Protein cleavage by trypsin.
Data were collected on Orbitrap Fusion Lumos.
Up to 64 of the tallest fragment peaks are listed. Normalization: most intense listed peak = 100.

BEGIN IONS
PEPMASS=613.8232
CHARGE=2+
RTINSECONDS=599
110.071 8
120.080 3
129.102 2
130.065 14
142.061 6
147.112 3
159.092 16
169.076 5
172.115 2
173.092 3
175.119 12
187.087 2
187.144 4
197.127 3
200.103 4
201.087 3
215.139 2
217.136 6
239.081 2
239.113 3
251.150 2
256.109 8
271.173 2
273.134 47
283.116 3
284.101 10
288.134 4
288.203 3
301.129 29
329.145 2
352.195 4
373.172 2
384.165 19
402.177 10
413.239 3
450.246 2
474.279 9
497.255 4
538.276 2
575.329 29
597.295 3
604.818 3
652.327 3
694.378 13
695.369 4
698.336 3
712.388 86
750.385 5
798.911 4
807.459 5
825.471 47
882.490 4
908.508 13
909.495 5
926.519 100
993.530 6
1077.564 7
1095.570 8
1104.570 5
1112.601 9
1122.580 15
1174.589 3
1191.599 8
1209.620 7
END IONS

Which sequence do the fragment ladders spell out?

The precursor at m/z 613.8232, charge 2+, has a neutral mass of 1225.632 Da.

y ladder, read from the C-terminal end, beginning with water plus a proton (19.018):
y1 175.119: +156.101 = R
y2 288.203: +113.084 = L/I
y3 474.279: +186.076 = W
y4 575.329: +101.050 = T
y5 712.388: +137.059 = H
y6 825.471: +113.083 = L/I
y7 926.519: +101.048 = T
y8 1112.601: +186.082 = W
MH+ exceeds the last y ion by 114.04, corresponding to N

From the N-terminus, the b series, with one proton (1.007) as its origin:
b2 301.129: +300.122 = maybe H + Y, or N + W; order not shown
b3 402.177: +101.048 = T

NWTIHTWIR matches; calculated mass 1225.636 Da. These steps cannot tell L from I.

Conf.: 99%
Labelled peaks:
110.071  imm. H
159.092  imm. W
175.119  y1
187.144  internal-TI-CO
197.127  internal-TI-H2O
215.139  internal-TI
239.113  internal-HT
251.150  internal-IH
271.173  y2-NH3
273.134  a2
283.116  b2-H2O
284.101  b2-NH3
288.134  internal-WT
288.203  y2
301.129  b2
352.195  internal-TIH
384.165  b3-H2O
402.177  b3
413.239  y6++
474.279  y3
497.255  b4-H2O
538.276  internal-WTIH
575.329  y4
604.818  prec-H2O++
694.378  y5-H2O
712.388  y5
807.459  y6-H2O
825.471  y6
908.508  y7-H2O
909.495  y7-NH3
926.519  y7
1095.570  y8-NH3
1112.601  y8